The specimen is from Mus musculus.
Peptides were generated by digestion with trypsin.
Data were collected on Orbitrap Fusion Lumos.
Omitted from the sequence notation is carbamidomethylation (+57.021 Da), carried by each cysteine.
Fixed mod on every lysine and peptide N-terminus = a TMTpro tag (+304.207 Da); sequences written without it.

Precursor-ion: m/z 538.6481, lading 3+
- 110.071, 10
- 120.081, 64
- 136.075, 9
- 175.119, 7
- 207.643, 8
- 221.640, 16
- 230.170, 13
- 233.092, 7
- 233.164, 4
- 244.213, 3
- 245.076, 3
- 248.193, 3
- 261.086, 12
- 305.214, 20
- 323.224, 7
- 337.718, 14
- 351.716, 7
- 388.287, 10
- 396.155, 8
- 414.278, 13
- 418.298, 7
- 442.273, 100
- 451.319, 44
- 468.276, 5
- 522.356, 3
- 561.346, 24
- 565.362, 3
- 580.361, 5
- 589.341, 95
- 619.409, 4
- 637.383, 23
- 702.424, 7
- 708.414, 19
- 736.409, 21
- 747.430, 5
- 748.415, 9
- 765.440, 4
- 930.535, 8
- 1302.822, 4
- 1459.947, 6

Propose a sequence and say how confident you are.
HFFLQGEK
Estimated confidence: 0.99

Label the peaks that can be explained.
451.32 is y1, 580.36 is y2, 637.38 is y3, 765.44 is y4, 442.27 is b1, 221.64 is b1²⁺, 589.34 is b2, 736.41 is b3, 747.43 is y4-H2O, 748.42 is y4-NH3, 414.28 is a1, 561.35 is a2, 708.41 is a3, 110.07 is immonium H, 120.08 is immonium F, 305.21 is cleaved tag

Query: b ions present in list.
b1, b2 and b3.

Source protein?
U3 small nucleolar RNA-associated protein 25 homolog (Utp25, Q8BTT6), residues 671 to 678.